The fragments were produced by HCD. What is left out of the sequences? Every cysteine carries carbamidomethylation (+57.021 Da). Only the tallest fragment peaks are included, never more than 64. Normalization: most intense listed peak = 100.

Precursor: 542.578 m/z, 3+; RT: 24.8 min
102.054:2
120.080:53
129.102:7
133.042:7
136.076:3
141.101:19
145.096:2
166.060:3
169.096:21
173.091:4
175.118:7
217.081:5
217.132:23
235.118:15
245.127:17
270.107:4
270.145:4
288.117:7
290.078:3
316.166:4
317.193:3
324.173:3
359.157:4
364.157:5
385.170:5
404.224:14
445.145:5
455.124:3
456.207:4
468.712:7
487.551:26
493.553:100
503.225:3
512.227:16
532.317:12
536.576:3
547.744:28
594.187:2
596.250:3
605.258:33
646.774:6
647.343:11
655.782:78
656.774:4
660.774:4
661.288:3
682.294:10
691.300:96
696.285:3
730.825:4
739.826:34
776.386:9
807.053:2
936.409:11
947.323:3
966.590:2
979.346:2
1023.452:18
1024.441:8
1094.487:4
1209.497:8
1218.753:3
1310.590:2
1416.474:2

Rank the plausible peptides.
{"FPATDASCEDKSAAR": "very high"}

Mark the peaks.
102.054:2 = immonium E
120.080:53 = immonium F
129.102:7 = unknown
133.042:7 = immonium C(cam)
136.076:3 = unknown
141.101:19 = internal-PA-CO
145.096:2 = internal-AT-CO
166.060:3 = unknown
169.096:21 = internal-PA
173.091:4 = internal-AT
175.118:7 = y1
217.081:5 = internal-TD
217.132:23 = a2
235.118:15 = unknown
245.127:17 = b2
270.107:4 = internal-ATD-H2O
270.145:4 = internal-PAT
288.117:7 = internal-ATD
290.078:3 = internal-CE
316.166:4 = b3
317.193:3 = y3
324.173:3 = y6(2+)
359.157:4 = internal-ATDA
364.157:5 = unknown
385.170:5 = internal-PATD
404.224:14 = y4
445.145:5 = unknown
455.124:3 = unknown
456.207:4 = internal-PATDA
468.712:7 = y8(2+)
487.551:26 = unknown
493.553:100 = y14(3+)
503.225:3 = y9-H2O(2+)
512.227:16 = y9(2+)
532.317:12 = y5
536.576:3 = parent-H2O(3+)
547.744:28 = y10(2+)
594.187:2 = unknown
596.250:3 = y11-H2O(2+)
605.258:33 = y11(2+)
646.774:6 = y12-H2O(2+)
647.343:11 = y6
655.782:78 = y12(2+)
656.774:4 = unknown
660.774:4 = unknown
661.288:3 = unknown
682.294:10 = y13-H2O(2+)
691.300:96 = y13(2+)
696.285:3 = unknown
730.825:4 = y14-H2O(2+)
739.826:34 = y14(2+)
776.386:9 = y7
807.053:2 = unknown
936.409:11 = y8
947.323:3 = unknown
966.590:2 = unknown
979.346:2 = unknown
1023.452:18 = y9
1024.441:8 = unknown
1094.487:4 = y10
1209.497:8 = y11
1218.753:3 = unknown
1310.590:2 = unknown
1416.474:2 = unknown